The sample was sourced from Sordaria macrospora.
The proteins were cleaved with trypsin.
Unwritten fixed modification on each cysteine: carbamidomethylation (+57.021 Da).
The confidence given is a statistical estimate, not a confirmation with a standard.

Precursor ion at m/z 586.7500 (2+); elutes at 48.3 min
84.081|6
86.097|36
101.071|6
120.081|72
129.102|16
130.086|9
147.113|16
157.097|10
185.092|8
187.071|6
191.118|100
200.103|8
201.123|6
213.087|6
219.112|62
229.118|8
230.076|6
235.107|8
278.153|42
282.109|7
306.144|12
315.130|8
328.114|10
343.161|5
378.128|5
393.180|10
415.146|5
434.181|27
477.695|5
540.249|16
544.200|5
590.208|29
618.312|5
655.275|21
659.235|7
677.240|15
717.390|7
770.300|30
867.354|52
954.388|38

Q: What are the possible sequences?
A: AFSPDDFDMK
Conf.: confident, 99%
Other candidates: n/a

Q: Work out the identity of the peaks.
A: imm K-NH3 at 84.08; imm F at 120.08; y1-H2O at 129.10; y1-NH3 at 130.09; y1 at 147.11; SP-CO internal at 157.10; SP internal at 185.09; a2 at 191.12; PD internal at 213.09; b2 at 219.11; FS internal at 235.11; y2 at 278.15; b3 at 306.14; PDD internal at 328.11; DDF internal at 378.13; y3 at 393.18; SPDD internal at 415.15; y7++ at 434.18; y8++ at 477.70; y4 at 540.25; PDDFD internal at 590.21; y5 at 655.28; y6 at 770.30; y7 at 867.35; y8 at 954.39